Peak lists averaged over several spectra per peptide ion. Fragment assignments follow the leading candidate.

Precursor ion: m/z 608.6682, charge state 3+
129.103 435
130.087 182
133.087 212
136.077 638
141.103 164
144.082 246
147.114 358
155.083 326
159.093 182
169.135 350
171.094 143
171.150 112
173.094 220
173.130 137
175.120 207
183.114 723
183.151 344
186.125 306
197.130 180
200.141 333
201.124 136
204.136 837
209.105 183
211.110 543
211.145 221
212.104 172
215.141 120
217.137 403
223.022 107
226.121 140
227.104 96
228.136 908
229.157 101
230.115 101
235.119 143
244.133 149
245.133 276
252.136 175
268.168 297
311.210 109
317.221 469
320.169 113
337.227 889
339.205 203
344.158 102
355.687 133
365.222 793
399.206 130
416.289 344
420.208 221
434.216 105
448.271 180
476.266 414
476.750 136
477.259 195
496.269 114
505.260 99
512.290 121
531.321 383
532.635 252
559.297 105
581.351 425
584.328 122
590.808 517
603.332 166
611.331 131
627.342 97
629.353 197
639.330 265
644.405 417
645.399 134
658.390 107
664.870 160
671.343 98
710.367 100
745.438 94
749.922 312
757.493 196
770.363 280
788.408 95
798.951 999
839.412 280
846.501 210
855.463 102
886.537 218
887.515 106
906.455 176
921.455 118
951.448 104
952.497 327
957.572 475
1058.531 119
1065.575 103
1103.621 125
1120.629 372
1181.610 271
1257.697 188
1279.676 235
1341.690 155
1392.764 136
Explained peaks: 147.114 [y1]; 204.136 [y2]; 317.221 [y3]; 416.289 [y4]; 531.321 [y5]; 644.405 [y6]; 757.493 [y7]; 886.537 [y8]; 957.572 [y9]; 1120.629 [y10]; 1257.697 [y11]; 629.353 [y11^2]; 664.870 [y12^2]; 749.922 [y14^2]; 532.635 [y15^3]; 590.808 [b11^2]; 129.103 [y1-H2O]; 130.087 [y1-NH3]; 186.125 [y2-H2O]; 1103.621 [y10-NH3]; 211.110 [b2-H2O]; 921.455 [b9-NH3]; 201.124 [a2]; 268.168 [int PGL]; 339.205 [int PGLA]; 476.266 [int PGLAH]; 639.330 [int PGLAHY]; 136.077 [Y immonium]; 645.399 [y6 isotope]
Peptide: IN(+0.98)PGLAHYAEIIDVLGK
Certainty: 99%
Modifications: deamidation on N2
Explained intensity: 38%
Bonds covered: 14 of 16
Organism: Escherichia coli

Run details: organism=Escherichia coli. Fragmentation mode: HCD.